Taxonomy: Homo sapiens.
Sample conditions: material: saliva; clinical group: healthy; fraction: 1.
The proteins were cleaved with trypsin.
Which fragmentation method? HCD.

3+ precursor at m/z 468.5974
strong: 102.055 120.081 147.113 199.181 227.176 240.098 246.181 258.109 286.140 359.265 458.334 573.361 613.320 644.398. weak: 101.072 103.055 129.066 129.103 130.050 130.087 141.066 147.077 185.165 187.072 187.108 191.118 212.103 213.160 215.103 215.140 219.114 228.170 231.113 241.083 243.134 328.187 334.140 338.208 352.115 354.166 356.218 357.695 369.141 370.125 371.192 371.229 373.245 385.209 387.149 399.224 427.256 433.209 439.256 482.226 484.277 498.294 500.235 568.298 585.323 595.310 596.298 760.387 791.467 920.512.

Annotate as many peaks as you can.
y_1 +K 147.113, y_2 +V 246.181, y_3 +I 359.265, y_4 +V 458.334, y_5 +D 573.361, y_6 +A 644.398, y_7 +F 791.467, y_8 +E 920.512, b_2 +LL 227.176, b_3 +E 356.218, b_4 +Q 484.277, b_5 +E 613.320, b_6 +F 760.387, y_1-H2O 129.103, y_1-NH3 130.087, y_2-H2O 228.170, b_3-H2O 338.208, b_5-H2O 595.310, b_5-NH3 596.298, a_2 199.181, a_5 585.323, int. VI-CO 185.165, int. AD 187.072, int. DV-CO 187.108, int. FA-CO 191.118, int. VI 213.160, int. DV 215.103, int. LE-CO 215.140, int. FA 219.114, int. EQ-H2O 240.098, int. LE 243.134, int. EQ 258.109, int. ADV 286.140, int. DVI 328.187, int. FAD 334.140, int. EQE-H2O 369.141, int. LEQ 371.192, int. EQE 387.149, int. ADVI 399.224, int. DVIV 427.256, int. FADV 433.209, int. LEQE 500.235, Imm-Q 101.072, Imm-E 102.055, Imm-F 120.081

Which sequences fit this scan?
LLEQEFADVIVK
Estimated probability: 99%